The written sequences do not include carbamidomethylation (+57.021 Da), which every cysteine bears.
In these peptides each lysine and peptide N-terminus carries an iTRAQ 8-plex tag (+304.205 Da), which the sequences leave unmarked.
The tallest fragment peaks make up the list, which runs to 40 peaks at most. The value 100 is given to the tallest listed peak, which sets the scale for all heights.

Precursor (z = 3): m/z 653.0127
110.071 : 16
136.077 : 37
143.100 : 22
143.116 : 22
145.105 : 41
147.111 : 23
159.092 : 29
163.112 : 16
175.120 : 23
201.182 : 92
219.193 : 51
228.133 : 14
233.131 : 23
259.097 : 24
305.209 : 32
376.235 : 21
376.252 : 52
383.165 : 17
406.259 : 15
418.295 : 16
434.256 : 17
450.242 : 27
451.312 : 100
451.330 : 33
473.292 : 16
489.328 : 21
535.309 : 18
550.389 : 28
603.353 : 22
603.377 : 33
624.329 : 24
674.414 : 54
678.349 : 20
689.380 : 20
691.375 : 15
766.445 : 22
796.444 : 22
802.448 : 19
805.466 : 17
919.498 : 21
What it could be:
1) ALNAMNLEMDVK (confidence 0.99)
PTMs: only the fixed ones | Chemical formula: C70[13C]14H145N21[15N]2O25S2 | Precursor error: -24.0 ppm | Bonds covered: 9 of 11 | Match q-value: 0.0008 | Observed mass: 1956.016 Da | Stretches of unproven order: L7-E8, M9-D10
Annotated peaks: 451.312 is y1, 674.414 is b4, 376.252 is b1, 603.377 is b3, 550.389 is y2, 796.444 is y4, 919.498 is b6, 489.328 is b2, 805.466 is b5

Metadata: In terms of species, the sample is from Arachis hypogaea. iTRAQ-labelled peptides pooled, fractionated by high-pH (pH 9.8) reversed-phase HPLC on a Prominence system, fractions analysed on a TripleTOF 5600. Sample conditions: run type: fraction series; material: shell; extract: high-pH reversed-phase peptide fraction; itraq channels: mixed treatment conditions. Digestion of the proteins employed trypsin. Data acquired on TripleTOF 5600.